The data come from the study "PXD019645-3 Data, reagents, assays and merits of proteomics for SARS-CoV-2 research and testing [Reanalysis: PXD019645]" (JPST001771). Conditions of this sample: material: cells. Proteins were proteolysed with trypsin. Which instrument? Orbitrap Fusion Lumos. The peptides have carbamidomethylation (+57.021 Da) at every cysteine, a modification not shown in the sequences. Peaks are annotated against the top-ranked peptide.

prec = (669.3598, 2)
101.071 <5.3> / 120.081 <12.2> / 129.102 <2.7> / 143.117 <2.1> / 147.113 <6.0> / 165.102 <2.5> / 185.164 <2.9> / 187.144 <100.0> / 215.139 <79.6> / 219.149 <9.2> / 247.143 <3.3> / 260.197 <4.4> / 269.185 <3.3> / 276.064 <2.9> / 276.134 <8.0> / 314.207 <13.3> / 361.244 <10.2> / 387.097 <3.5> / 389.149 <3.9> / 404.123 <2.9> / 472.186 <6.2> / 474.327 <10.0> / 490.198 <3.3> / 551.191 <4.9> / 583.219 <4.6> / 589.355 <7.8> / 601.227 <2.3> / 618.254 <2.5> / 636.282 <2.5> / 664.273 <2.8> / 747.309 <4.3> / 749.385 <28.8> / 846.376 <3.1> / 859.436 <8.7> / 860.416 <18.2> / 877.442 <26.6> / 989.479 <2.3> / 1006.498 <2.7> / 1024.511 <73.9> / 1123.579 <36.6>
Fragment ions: y1 +K 147.113; y2 +L 260.197; y3 +T 361.244; y4 +L 474.327; y5 +D 589.355; y6 +C 749.385; y7 +Q 877.442; y8 +F 1024.511; y9 +V 1123.579; b2 +TL 215.139; b3 +V 314.207; y1-H2O 129.102; y7-H2O 859.436; y7-NH3 860.416; y8-H2O 1006.498; b7-H2O 846.376; a2 187.144; int VF-CO 219.149; int VF 247.143; int CD 276.064; int FQ 276.134; int CDL 389.149; int QCD 404.123; int CDLT 490.198; int FQCD 551.191; Q immonium 101.071; F immonium 120.081
Peptide: TLVFQCDLTLK
P(correct): 0.99
Calculated mass: 1336.7061 Da; Matched intensity: 92%; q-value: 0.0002